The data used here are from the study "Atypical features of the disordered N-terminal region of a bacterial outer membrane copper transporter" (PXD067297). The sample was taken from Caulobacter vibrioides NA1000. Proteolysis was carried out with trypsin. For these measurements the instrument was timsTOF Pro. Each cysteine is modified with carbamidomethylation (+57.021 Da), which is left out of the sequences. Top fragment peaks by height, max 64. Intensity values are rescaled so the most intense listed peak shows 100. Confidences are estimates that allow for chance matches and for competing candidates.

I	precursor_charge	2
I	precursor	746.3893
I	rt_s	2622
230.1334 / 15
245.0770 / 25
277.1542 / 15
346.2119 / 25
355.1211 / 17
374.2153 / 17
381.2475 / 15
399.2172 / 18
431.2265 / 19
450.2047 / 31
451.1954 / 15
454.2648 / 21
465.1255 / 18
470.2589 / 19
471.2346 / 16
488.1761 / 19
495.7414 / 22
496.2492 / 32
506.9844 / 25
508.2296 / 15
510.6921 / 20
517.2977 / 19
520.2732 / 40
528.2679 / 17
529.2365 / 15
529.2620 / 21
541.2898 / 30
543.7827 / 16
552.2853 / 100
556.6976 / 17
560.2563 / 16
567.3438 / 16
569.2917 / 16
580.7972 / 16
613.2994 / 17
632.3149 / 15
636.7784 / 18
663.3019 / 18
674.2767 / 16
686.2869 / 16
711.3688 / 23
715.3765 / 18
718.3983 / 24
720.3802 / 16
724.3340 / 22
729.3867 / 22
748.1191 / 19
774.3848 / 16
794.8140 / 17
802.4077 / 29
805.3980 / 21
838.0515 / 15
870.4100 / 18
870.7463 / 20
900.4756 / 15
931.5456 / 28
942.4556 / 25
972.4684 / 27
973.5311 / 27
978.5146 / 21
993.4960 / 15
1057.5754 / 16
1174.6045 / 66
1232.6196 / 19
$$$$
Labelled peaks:
1174.6045  b11
520.2732  b5
972.4684  b9-H2O
729.3867  b7-H2O
Proposed peptide: TTAVFVQDQIAIGE (prob. 0.50)
Observed mass: 1490.764 Da